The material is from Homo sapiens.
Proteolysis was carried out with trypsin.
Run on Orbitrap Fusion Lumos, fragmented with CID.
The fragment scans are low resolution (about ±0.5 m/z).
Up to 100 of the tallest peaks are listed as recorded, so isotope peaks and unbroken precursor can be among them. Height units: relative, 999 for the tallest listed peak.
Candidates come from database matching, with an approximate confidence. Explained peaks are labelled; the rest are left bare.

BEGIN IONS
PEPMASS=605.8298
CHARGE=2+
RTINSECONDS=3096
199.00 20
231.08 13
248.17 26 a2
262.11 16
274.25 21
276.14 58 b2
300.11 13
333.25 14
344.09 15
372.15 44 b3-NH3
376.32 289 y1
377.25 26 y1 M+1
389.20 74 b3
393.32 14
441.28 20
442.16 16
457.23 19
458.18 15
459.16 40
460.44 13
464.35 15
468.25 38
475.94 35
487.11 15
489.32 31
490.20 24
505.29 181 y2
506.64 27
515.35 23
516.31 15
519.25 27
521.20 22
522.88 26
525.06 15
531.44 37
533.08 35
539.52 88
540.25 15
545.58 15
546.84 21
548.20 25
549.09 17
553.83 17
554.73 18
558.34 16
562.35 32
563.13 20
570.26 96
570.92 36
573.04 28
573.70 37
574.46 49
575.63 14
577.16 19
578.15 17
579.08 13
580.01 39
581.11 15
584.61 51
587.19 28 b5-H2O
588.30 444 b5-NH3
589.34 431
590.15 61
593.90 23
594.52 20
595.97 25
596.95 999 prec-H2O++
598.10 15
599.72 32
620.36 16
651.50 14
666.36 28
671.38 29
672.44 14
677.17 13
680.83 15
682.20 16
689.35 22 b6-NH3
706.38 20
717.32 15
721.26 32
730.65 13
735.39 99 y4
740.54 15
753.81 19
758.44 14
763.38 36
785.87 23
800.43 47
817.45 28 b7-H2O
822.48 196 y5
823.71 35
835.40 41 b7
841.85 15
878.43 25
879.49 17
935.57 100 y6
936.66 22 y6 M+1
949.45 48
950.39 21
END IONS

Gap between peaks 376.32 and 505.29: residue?
A residue mass of 129.04, that of glutamate (E), matches the observed gap of 128.97.

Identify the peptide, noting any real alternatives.
QFLSETEK[+229.1629]
Reliability: strong, 95%

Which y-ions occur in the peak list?
y1, y2, y4, y5 and y6.